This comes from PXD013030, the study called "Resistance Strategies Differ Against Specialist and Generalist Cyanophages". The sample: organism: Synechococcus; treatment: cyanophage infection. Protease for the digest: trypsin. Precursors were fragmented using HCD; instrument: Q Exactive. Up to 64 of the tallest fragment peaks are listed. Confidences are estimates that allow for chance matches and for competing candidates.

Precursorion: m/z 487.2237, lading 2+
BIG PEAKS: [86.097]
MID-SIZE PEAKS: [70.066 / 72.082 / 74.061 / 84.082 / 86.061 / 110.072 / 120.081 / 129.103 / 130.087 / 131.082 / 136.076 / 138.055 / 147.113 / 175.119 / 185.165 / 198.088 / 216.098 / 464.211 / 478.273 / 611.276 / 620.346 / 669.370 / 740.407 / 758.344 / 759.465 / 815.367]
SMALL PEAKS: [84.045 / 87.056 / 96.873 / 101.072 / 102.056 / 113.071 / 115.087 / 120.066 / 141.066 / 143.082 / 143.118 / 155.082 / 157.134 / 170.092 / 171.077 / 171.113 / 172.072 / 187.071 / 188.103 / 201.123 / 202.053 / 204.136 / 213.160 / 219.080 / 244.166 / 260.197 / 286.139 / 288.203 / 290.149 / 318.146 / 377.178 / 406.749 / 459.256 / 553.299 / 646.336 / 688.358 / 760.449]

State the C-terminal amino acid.
Arginine (R).

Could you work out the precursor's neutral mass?
Evaluating 2 × (m/z − 1.00728) gives 972.433 Da.

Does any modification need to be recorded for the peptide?
Yes; carbamidomethylation on the N-terminus.

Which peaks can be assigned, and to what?
74.061,imm(T)
120.081,imm(F)
131.082,a1
175.119,y1
188.103,a2
198.088,b2-H2O
216.098,b2
290.149,y2
377.178,y3
464.211,y4
611.276,y5
758.344,y6
815.367,y7

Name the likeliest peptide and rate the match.
[Carbamidomethyl]-TGFFSSDR
Confidence: 85%

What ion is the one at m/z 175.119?
The ion observed at m/z 175.119 is y1. It represents the last residue (R), charge 1+.

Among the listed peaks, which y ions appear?
y1, y2, y3, y4, y5, y6 and y7.

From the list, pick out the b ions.
b2.

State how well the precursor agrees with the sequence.
Compared with the calculated m/z (487.2223), the error amounts to +2.8 ppm.